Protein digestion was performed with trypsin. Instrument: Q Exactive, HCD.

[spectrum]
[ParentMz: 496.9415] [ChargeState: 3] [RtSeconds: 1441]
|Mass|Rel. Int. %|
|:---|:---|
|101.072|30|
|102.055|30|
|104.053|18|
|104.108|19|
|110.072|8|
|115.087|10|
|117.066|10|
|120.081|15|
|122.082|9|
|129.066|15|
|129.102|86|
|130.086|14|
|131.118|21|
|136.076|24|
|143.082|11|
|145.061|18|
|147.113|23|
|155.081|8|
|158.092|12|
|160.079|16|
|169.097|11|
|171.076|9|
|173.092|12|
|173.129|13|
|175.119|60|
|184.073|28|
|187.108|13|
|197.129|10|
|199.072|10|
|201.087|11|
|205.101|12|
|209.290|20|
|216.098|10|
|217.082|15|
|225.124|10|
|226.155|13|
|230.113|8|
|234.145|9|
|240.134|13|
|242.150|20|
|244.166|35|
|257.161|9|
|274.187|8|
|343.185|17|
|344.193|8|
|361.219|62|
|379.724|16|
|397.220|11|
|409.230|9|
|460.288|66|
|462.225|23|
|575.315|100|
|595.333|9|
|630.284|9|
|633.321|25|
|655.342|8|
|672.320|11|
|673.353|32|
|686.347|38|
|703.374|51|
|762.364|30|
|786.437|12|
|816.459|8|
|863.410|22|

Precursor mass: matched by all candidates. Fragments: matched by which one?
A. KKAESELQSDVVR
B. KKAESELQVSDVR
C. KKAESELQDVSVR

Answer: C
Per candidate, the matched b and y ions number 8 for A, 8 for B and 10 for C.

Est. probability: 0.99
Peak annotations:
101.072: immonium Q
102.055: immonium E
129.102: b2²⁺
158.092: y1-NH3
169.097: internal VS-H2O
173.092: internal AE-CO
175.119: y1
187.108: internal VS
199.072: internal ES-H2O
201.087: internal AE
217.082: internal ES
242.150: internal LQ
257.161: y2-NH3
274.187: y2
343.185: y6-H2O²⁺
344.193: y3-NH3
361.219: y3
460.288: y4
575.315: y5
655.342: b6-H2O
673.353: b6
686.347: y6-NH3
703.374: y6
786.437: b7
816.459: y7